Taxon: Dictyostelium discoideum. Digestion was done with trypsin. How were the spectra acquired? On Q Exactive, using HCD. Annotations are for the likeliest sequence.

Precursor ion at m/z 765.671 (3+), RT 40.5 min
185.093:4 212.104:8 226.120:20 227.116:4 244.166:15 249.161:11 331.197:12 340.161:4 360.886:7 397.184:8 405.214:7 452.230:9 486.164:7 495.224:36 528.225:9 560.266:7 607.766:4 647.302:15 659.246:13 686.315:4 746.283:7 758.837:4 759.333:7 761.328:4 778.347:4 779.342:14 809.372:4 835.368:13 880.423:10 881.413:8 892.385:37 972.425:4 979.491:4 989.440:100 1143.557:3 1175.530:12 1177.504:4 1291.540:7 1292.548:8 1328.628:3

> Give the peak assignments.
244.166: y2 +PK
331.197: y3 +S
560.266: y5 +ND
647.302: y6 +S
778.347: y7 +M
835.368: y8 +G
892.385: y9 +G
989.440: y10 +P
495.224: y10++
1177.504: y12 +GM
1291.540: y14 +GG
758.837: y16++ +PQ
405.214: b3 +LYQ
779.342: b7
1175.530: b12
972.425: y10-NH3
761.328: b7-H2O
249.161: a2
185.093: internal SP
212.104: internal PGG
226.120: internal PQ
340.161: internal PQGG
397.184: internal PQGGG
528.225: internal PQGGGM
759.333: y16++ M+1
1292.548: y14 M+1

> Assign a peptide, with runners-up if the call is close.
- LYQEGGMPQGGGMPGGMSNDSPK, near certain

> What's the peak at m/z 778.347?
What appears at m/z 778.347 is y7, namely the last 7 residues (MSNDSPK), charge 1+.